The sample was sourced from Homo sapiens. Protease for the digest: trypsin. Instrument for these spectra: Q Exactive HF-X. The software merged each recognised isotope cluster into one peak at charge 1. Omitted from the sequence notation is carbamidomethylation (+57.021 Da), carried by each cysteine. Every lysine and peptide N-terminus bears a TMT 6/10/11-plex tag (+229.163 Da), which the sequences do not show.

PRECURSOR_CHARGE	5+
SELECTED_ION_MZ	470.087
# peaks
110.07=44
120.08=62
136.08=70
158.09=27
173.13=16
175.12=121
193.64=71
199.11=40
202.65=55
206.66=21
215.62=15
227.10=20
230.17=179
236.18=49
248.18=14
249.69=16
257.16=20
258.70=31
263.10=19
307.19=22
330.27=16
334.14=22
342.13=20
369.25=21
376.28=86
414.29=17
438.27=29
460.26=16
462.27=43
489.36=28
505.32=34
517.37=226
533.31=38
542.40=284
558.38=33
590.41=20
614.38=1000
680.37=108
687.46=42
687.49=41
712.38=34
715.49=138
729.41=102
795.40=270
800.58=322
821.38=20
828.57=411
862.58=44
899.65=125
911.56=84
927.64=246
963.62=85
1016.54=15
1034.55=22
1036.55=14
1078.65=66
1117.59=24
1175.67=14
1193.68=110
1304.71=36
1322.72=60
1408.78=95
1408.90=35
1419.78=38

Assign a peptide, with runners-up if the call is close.
AKGLVPEDDTKEK
Confidence: very high, 99%

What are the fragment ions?
y1 (376.28), y2 (505.32), y3 (862.58), y4 (963.62), y5 (1078.65), y6 (1193.68), y7 (1322.72), y8 (1419.78), b3 (715.49), b4 (828.57), b5 (927.64), y6-H2O (1175.67), y7-H2O (1304.71), a3 (687.49), a4 (800.58), a5 (899.65), int PED (342.13), whole tag (230.17)

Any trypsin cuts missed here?
Count: 2. Location: after K2 and K11.

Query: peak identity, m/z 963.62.
The identity of the m/z 963.62 peak is y4: the last 4 residues (TKEK), charge 1+.

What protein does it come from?
Splicing factor 3A subunit 1 (SF3A1, Q15459), residues 532 to 544.

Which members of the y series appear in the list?
y1, y2, y3, y4, y5, y6, y7 and y8.